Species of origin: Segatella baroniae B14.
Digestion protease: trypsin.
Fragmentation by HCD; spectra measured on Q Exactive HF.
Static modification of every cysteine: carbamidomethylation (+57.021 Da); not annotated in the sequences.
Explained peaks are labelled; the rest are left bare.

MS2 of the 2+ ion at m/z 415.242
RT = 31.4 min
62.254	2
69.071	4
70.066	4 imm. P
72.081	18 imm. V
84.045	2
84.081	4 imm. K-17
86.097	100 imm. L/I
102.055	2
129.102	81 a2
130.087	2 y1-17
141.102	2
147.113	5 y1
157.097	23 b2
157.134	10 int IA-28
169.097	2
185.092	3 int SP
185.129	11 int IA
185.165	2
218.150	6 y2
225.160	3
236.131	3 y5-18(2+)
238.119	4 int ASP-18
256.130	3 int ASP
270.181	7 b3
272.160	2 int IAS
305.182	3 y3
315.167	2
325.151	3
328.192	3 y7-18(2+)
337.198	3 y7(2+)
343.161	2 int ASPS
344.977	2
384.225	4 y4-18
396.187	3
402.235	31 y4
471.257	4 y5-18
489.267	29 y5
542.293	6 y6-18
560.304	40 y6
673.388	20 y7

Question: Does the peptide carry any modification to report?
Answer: No, nothing to report.

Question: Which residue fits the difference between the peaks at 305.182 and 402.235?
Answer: Taking the difference yields 97.053, in agreement with proline (P), residue mass 97.053.

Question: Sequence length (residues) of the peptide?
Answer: 9 residues in total.

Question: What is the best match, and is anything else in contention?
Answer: GVIASPSAK [0.99]